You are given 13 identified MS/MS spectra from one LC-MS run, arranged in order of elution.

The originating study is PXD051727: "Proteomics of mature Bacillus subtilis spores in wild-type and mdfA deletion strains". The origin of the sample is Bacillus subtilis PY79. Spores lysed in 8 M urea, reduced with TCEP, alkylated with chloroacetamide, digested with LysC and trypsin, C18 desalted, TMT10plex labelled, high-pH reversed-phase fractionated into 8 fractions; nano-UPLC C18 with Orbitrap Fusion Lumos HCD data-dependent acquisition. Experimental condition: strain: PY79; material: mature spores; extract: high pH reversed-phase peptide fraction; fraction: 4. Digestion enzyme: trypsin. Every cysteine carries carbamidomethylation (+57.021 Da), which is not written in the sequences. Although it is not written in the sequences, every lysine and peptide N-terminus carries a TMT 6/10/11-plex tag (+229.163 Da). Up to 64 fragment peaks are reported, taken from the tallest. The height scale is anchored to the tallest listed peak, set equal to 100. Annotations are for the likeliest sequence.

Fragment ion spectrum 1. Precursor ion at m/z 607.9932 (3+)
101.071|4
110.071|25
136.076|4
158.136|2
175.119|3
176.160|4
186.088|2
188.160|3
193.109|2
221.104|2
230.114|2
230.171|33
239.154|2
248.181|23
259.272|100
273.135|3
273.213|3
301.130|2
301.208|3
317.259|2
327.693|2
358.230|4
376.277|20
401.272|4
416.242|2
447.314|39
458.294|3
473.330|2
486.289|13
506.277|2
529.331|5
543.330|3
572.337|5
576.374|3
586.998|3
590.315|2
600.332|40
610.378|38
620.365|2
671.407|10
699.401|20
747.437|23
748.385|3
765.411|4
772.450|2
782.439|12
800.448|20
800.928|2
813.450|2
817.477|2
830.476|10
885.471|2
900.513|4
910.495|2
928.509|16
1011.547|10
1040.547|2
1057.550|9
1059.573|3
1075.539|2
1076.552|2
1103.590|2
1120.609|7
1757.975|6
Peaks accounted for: 376.277 y1 +K, 447.314 y2 +A, 610.378 y3 +Y, 747.437 y4 +H, 301.208 b1 +A, 358.230 b2 +G, 486.289 b3 +Q, 600.332 b4 +N, 699.401 b5 +V, 800.448 b6 +T, 928.509 b7 +Q, 1075.539 b8 +M(+15.99), 830.476 y5-CH4SO, 782.439 b6-H2O, 910.495 b7-H2O, 1011.547 b8-CH4SO, 273.213 a1, 458.294 a3, 572.337 a4, 671.407 a5, 772.450 a6, 900.513 a7, 186.088 int GQ, 230.114 int TQ, 273.135 int HY-CO, 301.130 int HY, 101.071 imm Q, 110.071 imm H, 136.076 imm Y, 230.171 cleaved tag
Peptide matches:
  AGQNVTQM(+15.99)HYAK (99%)
Share of listed intensity explained: 63% | Precursor neutral mass: 1820.958 Da

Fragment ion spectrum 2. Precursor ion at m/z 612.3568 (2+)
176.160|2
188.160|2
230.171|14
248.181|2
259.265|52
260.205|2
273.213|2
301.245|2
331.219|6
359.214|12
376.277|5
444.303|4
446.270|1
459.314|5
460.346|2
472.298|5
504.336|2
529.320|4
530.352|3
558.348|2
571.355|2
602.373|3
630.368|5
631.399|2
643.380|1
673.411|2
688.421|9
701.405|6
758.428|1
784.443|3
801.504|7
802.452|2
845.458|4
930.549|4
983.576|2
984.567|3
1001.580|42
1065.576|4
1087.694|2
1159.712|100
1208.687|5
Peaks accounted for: 376.277 y1 +K, 359.214 b1 +E, 472.298 b2 +L, 529.320 b3 +G, 630.368 b4 +T, 701.405 b5 +A, 459.314 y2-CH4SO, 530.352 y3-CH4SO, 631.399 y4-CH4SO, 688.421 y5-CH4SO, 801.504 y6-CH4SO, 784.443 b6-CH4SO, 331.219 a1, 444.303 a2, 602.373 a4, 673.411 a5, 230.171 cleaved tag
Peptide matches:
  ELGTAM(+15.99)K (90%)
Share of listed intensity explained: 28% | Precursor neutral mass: 1222.699 Da

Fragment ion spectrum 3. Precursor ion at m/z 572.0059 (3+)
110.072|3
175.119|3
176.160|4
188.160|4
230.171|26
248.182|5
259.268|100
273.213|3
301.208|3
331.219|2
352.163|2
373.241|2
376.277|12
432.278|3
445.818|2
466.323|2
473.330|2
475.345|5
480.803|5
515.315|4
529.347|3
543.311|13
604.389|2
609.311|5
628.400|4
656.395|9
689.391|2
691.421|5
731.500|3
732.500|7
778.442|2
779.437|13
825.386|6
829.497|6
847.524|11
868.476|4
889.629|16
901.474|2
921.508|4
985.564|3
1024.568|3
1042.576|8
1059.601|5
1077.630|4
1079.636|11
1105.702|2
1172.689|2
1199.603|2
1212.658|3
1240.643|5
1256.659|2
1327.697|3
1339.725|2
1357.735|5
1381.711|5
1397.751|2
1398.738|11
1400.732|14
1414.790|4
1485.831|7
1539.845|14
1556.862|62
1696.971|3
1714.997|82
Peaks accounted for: 376.277 y1 +K, 889.629 y4 +GVK, 1105.702 y6 +TD, 331.219 b1 +T, 609.311 b3 +YD, 825.386 b5 +TD, 230.171 cleaved tag
Peptide matches:
  TYDTDGVKK (90%)
Share of listed intensity explained: 12% | Precursor neutral mass: 1712.996 Da

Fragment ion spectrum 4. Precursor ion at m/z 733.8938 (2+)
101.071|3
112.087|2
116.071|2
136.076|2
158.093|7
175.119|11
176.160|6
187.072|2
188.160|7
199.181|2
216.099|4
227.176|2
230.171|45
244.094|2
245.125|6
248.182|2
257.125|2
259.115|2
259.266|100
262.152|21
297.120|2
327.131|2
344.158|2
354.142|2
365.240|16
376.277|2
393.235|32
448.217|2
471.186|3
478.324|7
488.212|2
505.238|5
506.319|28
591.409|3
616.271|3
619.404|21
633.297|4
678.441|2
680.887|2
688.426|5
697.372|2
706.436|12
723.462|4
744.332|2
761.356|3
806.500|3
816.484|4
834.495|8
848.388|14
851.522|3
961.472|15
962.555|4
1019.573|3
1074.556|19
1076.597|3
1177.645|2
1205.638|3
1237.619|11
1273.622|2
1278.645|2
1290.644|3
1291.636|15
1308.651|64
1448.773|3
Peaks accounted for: 175.119 y1 +R, 262.152 y2 +S, 448.217 y4 +GE, 505.238 y5 +G, 633.297 y6 +Q, 761.356 y7 +Q, 848.388 y8 +S, 961.472 y9 +L, 1074.556 y10 +L, 393.235 b1 +Y, 506.319 b2 +L, 619.404 b3 +L, 706.436 b4 +S, 834.495 b5 +Q, 962.555 b6 +Q, 1019.573 b7 +G, 1076.597 b8 +G, 1205.638 b9 +E, 158.093 y1-NH3, 245.125 y2-NH3, 488.212 y5-NH3, 616.271 y6-NH3, 744.332 y7-NH3, 688.426 b4-H2O, 816.484 b5-H2O, 365.240 a1, 478.324 a2, 591.409 a3, 678.441 a4, 806.500 a5, 1177.645 a9, 187.072 int GE, 199.181 int LL-CO, 216.099 int SQ, 227.176 int LL, 244.094 int GGE, 257.125 int QQ, 344.158 int SQQ, 101.071 imm Q, 112.087 imm R-NH3, 136.076 imm Y, 230.171 cleaved tag
Peptide matches:
  YLLSQQGGESR (99%)
Share of listed intensity explained: 58% | Precursor neutral mass: 1465.773 Da

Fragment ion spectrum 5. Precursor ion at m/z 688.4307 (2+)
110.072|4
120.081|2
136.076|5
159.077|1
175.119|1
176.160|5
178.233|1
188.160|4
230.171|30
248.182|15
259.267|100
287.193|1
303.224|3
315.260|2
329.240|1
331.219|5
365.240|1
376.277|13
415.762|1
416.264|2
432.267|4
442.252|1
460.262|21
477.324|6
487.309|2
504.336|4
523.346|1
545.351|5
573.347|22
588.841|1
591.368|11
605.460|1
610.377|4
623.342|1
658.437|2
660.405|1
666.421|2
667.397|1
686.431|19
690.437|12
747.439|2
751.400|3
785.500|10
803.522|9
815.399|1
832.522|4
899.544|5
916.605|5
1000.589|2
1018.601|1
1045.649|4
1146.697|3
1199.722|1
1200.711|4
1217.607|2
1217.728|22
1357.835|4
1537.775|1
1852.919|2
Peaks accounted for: 376.277 y1 +K, 477.324 y2 +T, 591.368 y3 +N, 690.437 y4 +V, 803.522 y5 +I, 916.605 y6 +I, 1045.649 y7 +E, 331.219 b1 +T, 460.262 b2 +E, 573.347 b3 +I, 686.431 b4 +I, 785.500 b5 +V, 899.544 b6 +N, 1000.589 b7 +T, 442.252 b2-H2O, 303.224 a1, 432.267 a2, 545.351 a3, 658.437 a4, 230.171 cleaved tag
Peptide matches:
  TEIIVNTK (99%)
Share of listed intensity explained: 47% | Precursor neutral mass: 1374.847 Da

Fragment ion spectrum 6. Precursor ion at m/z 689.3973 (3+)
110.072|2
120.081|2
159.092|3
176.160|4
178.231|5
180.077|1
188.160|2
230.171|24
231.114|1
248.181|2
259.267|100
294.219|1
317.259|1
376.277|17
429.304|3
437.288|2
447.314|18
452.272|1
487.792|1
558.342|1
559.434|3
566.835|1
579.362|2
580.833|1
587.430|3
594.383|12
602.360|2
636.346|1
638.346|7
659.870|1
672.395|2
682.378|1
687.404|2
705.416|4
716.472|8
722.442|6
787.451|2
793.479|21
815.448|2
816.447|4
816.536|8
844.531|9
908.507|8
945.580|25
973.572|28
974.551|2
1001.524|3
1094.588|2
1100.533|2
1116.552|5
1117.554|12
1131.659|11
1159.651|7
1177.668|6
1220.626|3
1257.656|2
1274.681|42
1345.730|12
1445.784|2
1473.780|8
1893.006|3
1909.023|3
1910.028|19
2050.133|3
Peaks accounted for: 376.277 y1 +K, 447.314 y2 +A, 594.383 y3 +F, 722.442 y4 +Q, 793.479 y5 +A, 587.430 b1 +K, 294.219 b1 2+, 716.472 b2 +E, 844.531 b3 +Q, 973.572 b4 +E, 1159.651 b5 +W, 429.304 y2-H2O, 705.416 y4-NH3, 559.434 a1, 816.536 a3, 945.580 a4, 1131.659 a5, 120.081 imm F, 159.092 imm W, 230.171 cleaved tag
Peptide matches:
  KEQEWNAQFAK (90%)
Share of listed intensity explained: 42% | Precursor neutral mass: 2065.170 Da

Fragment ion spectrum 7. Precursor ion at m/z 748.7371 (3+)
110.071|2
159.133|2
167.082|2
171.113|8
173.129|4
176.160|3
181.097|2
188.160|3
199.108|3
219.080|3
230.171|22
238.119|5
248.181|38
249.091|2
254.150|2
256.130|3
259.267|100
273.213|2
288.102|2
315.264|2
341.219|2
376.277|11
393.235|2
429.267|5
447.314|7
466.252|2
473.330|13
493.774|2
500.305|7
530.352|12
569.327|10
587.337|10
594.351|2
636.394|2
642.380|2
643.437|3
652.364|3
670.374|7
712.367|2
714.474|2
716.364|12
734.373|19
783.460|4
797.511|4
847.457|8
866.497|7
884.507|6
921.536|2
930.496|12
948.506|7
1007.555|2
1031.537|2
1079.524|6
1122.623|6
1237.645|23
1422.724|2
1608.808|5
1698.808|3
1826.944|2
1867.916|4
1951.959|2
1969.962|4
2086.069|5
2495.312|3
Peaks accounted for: 376.277 y1 +K, 473.330 y2 +P, 636.394 y3 +Y, 1007.555 y6 +WAN, 393.235 b1 +Y, 1122.623 b5, 1237.645 b6 +D, 712.367 b7 2+ +W, 1608.808 b9 +AN, 230.171 cleaved tag
Peptide matches:
  YQKEDDWANYPK (90%)
Share of listed intensity explained: 19% | Precursor neutral mass: 2243.189 Da

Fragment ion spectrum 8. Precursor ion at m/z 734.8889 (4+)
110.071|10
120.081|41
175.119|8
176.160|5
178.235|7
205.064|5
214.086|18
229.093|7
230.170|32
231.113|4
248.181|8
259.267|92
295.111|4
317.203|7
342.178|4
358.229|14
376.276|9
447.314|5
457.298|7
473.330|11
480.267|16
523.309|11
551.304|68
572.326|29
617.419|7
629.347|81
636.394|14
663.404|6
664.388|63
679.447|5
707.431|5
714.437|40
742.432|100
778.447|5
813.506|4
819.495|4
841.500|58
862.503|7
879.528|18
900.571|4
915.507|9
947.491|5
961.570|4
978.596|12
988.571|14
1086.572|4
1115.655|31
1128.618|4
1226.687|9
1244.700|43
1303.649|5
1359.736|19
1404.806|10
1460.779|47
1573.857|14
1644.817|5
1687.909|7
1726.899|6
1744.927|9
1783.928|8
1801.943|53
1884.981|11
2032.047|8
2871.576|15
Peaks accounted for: 175.119 y1 +R, 679.447 y3 +FK, 879.528 y5 +AE, 978.596 y6 +V, 1115.655 y7 +H, 1244.700 y8 +E, 1359.736 y9 +D, 1460.779 y10 +T, 1573.857 y11 +I, 1687.909 y12 +N, 1744.927 y13 +G, 1801.943 y14 +G, 358.229 b1 +Q, 457.298 b2 +V, 572.326 b3 +D, 629.347 b4 +G, 742.432 b5 +I, 841.500 b6 +V, 988.571 b7 +F, 862.503 y5-NH3, 961.570 y6-NH3, 1226.687 y8-H2O, 1726.899 y13-H2O, 1783.928 y14-H2O, 1884.981 y15-CH4SO, 2032.047 y16-CH4SO, 714.437 a5, 813.506 a6, 205.064 int M(+15.99)G, 229.093 int GGN, 295.111 int FM(+15.99), 342.178 int GGNI, 110.071 imm H, 120.081 imm F, 230.170 cleaved tag
Peptide matches:
  QVDGIVFM(+15.99)GGNITDEHVAEFKR (99%)
Share of listed intensity explained: 64% | Precursor neutral mass: 2935.526 Da

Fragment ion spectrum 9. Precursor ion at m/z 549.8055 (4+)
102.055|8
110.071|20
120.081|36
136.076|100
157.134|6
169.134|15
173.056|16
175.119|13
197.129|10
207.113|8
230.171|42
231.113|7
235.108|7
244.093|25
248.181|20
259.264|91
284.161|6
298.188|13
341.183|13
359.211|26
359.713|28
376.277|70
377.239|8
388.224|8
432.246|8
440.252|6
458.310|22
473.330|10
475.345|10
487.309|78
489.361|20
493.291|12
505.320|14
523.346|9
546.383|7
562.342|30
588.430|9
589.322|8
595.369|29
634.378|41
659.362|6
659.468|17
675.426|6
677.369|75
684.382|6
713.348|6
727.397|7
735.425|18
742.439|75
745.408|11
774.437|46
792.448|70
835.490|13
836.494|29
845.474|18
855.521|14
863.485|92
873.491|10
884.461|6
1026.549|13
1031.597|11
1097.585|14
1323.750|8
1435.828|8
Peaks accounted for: 376.277 y1 +K, 505.320 y2 +E, 562.342 y3 +G, 487.309 b3 +TGV, 634.378 b4 +F, 735.425 b5 +T, 792.448 b6 +G, 863.485 b7 +A, 1026.549 b8 +Y, 1097.585 b9 +A, 659.362 y4-NH3, 774.437 b6-H2O, 845.474 b7-H2O, 835.490 a7, 169.134 int PV-CO, 197.129 int PV, 207.113 int AY-CO, 235.108 int AY, 102.055 imm E, 120.081 imm F, 136.076 imm Y, 230.171 cleaved tag
Peptide matches:
  TGVFTGAYAINPVNGEK (99%)
Share of listed intensity explained: 50% | Precursor neutral mass: 2195.193 Da

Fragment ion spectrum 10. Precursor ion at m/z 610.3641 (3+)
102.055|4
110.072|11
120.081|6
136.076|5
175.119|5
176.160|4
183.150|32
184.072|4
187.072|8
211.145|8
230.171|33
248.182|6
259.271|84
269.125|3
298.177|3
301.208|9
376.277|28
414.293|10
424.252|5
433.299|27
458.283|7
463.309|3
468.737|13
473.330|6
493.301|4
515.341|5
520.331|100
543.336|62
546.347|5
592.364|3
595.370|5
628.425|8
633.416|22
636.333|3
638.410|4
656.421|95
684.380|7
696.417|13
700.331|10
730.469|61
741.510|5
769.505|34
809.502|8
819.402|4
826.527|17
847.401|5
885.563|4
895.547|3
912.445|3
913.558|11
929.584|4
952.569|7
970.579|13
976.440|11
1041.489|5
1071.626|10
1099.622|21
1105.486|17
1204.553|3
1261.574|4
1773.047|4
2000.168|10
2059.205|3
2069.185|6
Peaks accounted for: 376.277 y1 +K, 433.299 y2 +G, 520.331 y3 +S, 633.416 y4 +I, 730.469 y5 +P, 301.208 b1 +A, 414.293 b2 +L, 543.336 b3 +E, 656.421 b4 +L, 769.505 b5 +I, 826.527 b6 +G, 913.558 b7 +S, 970.579 b8 +G, 1099.622 b9 +E, 638.410 b4-H2O, 895.547 b7-H2O, 952.569 b8-H2O, 515.341 a3, 628.425 a4, 741.510 a5, 885.563 a7, 1071.626 a9, 183.150 int PI-CO, 187.072 int GE, 211.145 int PI, 298.177 int PIS, 102.055 imm E, 230.171 cleaved tag
Peptide matches:
  ALELIGSGEPISGK (99%)
Share of listed intensity explained: 68% | Precursor neutral mass: 1828.070 Da

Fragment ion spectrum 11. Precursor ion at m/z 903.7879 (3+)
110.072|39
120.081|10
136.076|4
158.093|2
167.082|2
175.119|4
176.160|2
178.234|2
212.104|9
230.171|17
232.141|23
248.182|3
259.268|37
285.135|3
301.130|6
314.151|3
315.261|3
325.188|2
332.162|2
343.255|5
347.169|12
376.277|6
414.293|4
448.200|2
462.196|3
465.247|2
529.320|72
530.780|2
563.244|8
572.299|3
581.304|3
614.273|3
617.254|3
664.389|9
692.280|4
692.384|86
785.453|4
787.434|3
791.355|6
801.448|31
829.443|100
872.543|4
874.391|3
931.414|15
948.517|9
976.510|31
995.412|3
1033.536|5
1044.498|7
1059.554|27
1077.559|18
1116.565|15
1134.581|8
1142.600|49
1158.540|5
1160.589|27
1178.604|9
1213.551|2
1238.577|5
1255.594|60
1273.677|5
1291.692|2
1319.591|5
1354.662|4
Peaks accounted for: 175.119 y1 +R, 232.141 y2 +G, 347.169 y3 +D, 462.196 y4 +D, 563.244 y5 +T, 692.280 y6 +E, 791.355 y7 +V, 995.412 y9 +GM(+15.99), 1319.591 y12 +PNL, 343.255 b1 +I, 414.293 b2 +A, 529.320 b3 +D, 692.384 b4 +Y, 829.443 b5 +H, 976.510 b6 +F, 1077.559 b7 +T, 1178.604 b8 +T, 1291.692 b9 +L, 158.093 y1-NH3, 874.391 y8-CH4SO, 931.414 y9-CH4SO, 1044.498 y10-CH4SO, 1158.540 y11-CH4SO, 1255.594 y12-CH4SO, 1354.662 y13-CH4SO, 1059.554 b7-H2O, 1160.589 b8-H2O, 1273.677 b9-H2O, 315.261 a1, 664.389 a4, 801.448 a5, 948.517 a6, 212.104 int PN, 285.135 int HF, 301.130 int YH, 325.188 int PNL, 448.200 int YHF, 110.072 imm H, 120.081 imm F, 136.076 imm Y, 230.171 cleaved tag
Peptide matches:
  IADYHFTTLVPNLGM(+15.99)VETDDGR (99%)
Share of listed intensity explained: 80% | Precursor neutral mass: 2708.342 Da

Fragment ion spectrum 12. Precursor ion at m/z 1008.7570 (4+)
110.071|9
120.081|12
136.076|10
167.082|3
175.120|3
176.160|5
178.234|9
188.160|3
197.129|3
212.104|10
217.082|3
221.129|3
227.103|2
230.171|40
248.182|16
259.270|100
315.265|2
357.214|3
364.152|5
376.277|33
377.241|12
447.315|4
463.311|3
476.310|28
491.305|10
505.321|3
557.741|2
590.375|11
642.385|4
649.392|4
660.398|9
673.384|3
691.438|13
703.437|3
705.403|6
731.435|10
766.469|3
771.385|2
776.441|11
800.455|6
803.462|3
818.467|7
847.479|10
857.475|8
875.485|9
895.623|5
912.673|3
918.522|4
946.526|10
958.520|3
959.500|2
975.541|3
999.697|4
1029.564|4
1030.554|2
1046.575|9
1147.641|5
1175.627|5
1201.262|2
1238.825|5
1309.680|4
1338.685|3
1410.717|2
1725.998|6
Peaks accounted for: 376.277 y1 +K, 491.305 y2 +D, 590.375 y3 +V, 705.403 y4 +D, 776.441 y5 +A, 847.479 y6 +A, 975.541 y7 +Q, 1046.575 y8 +A, 1175.627 y9 +E, 1338.685 y10 +Y, 377.241 b1 +F, 476.310 b2 +V, 660.398 b4 +PS, 731.435 b5 +A, 818.467 b6 +S, 875.485 b7 +G, 958.520 y7-NH3, 642.385 b4-H2O, 800.455 b6-H2O, 857.475 b7-H2O, 703.437 a5, 197.129 int VP, 212.104 int PN, 217.082 int DT, 364.152 int TFD, 120.081 imm F, 136.076 imm Y, 230.171 cleaved tag
Peptide matches:
  FVPSASGETFDTPNPATGETLMTLYEAQAADVDK (90%)
Share of listed intensity explained: 52% | Precursor neutral mass: 4030.999 Da

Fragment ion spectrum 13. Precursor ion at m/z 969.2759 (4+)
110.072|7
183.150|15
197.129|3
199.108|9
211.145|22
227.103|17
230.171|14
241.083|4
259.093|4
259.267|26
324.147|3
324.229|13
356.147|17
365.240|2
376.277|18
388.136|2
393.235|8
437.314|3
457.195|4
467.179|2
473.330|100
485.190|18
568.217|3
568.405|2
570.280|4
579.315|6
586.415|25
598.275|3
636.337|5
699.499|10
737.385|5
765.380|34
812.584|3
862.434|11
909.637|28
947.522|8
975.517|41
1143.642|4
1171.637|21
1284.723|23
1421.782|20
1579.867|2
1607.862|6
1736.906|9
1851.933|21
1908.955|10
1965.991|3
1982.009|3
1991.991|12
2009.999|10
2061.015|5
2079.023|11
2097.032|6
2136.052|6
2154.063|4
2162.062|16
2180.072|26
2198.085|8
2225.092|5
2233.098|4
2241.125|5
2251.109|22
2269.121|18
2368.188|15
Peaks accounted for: 376.277 y1 +K, 473.330 y2 +P, 586.415 y3 +L, 699.499 y4 +I, 812.584 y5 +L, 909.637 y6 +P, 393.235 b1 +Y, 579.315 b2 +W, 636.337 b3 +G, 765.380 b4 +E, 862.434 b5 +P, 975.517 b6 +I, 1171.637 b8 +PV, 1284.723 b9 +I, 1421.782 b10 +H, 1607.862 b11 +W, 1736.906 b12 +E, 1851.933 b13 +D, 1908.955 b14 +G, 2009.999 b15 +T, 2097.032 b16 +S, 2198.085 b17 +T, 2269.121 b18 +A, 2368.188 b19 +V, 568.405 y3-H2O, 1991.991 b15-H2O, 2079.023 b16-H2O, 2180.072 b17-H2O, 2251.109 b18-H2O, 365.240 a1, 737.385 a4, 947.522 a6, 1143.642 a8, 1579.867 a11, 1982.009 a15, 2241.125 a18, 183.150 int PI-CO, 197.129 int PV, 199.108 int EP-CO, 211.145 int PI, 227.103 int EP, 241.083 int EE-H2O, 259.093 int EE, 324.147 int HW, 324.229 int LPL, 356.147 int PEE, 388.136 int EEE, 437.314 int LPLI, 485.190 int PEEE, 568.217 int HWED, 598.275 int PEEEL, 110.072 imm H, 230.171 cleaved tag
Peptide matches:
  YWGEPIPVIHWEDGTSTAVPEEELPLILPK (99%)
Share of listed intensity explained: 90% | Precursor neutral mass: 3873.074 Da